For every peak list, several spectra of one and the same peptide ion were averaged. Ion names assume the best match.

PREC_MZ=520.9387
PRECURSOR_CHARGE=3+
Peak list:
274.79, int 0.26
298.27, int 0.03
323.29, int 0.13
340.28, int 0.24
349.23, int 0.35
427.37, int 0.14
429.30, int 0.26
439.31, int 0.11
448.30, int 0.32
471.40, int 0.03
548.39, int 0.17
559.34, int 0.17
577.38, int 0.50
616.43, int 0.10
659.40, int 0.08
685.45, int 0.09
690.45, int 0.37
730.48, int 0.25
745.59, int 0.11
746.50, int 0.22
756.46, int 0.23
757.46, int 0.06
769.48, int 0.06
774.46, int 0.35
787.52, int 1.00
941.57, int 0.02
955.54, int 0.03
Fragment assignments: y3 (349.23), b8-18(2+) (427.37), b4 (429.30), y4 (448.30), a5 or b10-18(2+) (548.39), b5-17 or y5-18 (559.34), y5 (577.38), y6 (690.45), y13(2+) (745.59), a7 (746.50), b7-18 (756.46), y7-18 (769.48), b7 (774.46), y7 (787.52)
Candidate: ASNRFPTPLEVSDK
Confidence in the match: very high, 99%
Modified residues: none
Formula: C68H109N19O23
Theoretical neutral mass: 1559.7944 Da
Order not shown by the fragments: S2-R4, F5-T7, S12-K14

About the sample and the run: The analysed material came from Zea mays. The fragments were produced by HCD. Expect fragment mass errors of up to 0.5 m/z.